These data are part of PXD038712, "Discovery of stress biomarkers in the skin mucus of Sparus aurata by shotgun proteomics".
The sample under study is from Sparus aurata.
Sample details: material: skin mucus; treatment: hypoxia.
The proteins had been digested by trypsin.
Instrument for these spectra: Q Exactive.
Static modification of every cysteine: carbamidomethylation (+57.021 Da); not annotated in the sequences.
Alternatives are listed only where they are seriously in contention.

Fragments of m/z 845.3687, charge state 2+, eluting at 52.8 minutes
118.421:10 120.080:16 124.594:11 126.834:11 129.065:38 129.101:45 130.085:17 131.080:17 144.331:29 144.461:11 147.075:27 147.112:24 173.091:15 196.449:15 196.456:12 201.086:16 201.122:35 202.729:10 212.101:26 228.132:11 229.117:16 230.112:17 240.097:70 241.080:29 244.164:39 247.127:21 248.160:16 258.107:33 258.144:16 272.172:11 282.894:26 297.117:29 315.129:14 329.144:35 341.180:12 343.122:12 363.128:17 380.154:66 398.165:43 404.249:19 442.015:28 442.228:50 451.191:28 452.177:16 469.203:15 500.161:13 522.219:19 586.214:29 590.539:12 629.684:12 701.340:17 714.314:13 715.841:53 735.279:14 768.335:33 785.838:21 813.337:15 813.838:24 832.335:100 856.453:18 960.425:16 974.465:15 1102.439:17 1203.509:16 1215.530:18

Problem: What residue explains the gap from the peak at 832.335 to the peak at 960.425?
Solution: The spacing of 128.090 matches lysine (K), whose residue mass is 128.095.

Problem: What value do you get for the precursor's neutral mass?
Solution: 1688.723 Da, where the mass equals 2 times (m/z − 1.00728).

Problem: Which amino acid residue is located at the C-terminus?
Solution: Aspartate, symbol D.

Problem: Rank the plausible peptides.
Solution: EQGTAENKPPEM(ox)DID
Assignment confidence: 0.99

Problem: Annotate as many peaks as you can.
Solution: 229.12 y(2)-H2O, 230.11 a(2), 240.10 b(2)-H2O, 241.08 b(2)-NH3, 247.13 y(2), 258.11 b(2), 297.12 b(3)-H2O, 315.13 b(3), 398.17 b(4)-H2O, 469.20 b(5)-H2O, 586.21 internal PPEM(ox)D, 735.28 y(6), 768.34 y(7)-CH4SO, 832.34 y(7), 960.43 y(8), 1203.51 y(10)